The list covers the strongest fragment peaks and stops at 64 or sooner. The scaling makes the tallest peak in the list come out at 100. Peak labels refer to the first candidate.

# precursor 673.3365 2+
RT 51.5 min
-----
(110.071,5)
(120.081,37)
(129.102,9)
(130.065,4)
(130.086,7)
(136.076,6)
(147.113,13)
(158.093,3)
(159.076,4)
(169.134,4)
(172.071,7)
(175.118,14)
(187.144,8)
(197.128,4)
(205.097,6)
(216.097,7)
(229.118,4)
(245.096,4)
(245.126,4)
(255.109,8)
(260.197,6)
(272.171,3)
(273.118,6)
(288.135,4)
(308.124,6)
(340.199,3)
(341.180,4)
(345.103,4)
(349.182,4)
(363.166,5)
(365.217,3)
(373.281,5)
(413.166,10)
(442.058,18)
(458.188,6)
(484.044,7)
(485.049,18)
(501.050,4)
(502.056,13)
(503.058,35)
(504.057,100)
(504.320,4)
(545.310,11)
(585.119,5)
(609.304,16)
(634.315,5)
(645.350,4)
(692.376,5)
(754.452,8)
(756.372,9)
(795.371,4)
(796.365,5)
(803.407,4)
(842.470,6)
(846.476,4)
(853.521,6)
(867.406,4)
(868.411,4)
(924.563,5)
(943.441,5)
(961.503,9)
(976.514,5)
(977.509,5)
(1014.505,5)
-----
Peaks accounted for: 147.113 [y1+] | 365.217 [y3+] | 609.304 [y5+] | 756.372 [y6+] | 159.076 [b2+] | 363.166 [b4+] | 129.102 [y1-H2O+] | 130.086 [y1-NH3+] | 545.310 [y5-CH4SO+] | 692.376 [y6-CH4SO+] | 867.406 [y7-NH3+] | 288.135 [b3-H2O+] | 120.081 [immonium F] | 868.411 [y7-NH3+ iso1]
Peptide call: GTFGVQFPM(+15.99)FAK (confidence 0.99)
Modified residues: oxidation on M9
Precursor mass error: +3.6 ppm
Intensity explained: 23%
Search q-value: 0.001
Stretches of unproven order: G1-T2, F3-G4, V5-Q6, P8-M9, F10-A11

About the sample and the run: Digestion protease: trypsin. Acquisition: HCD on Q Exactive.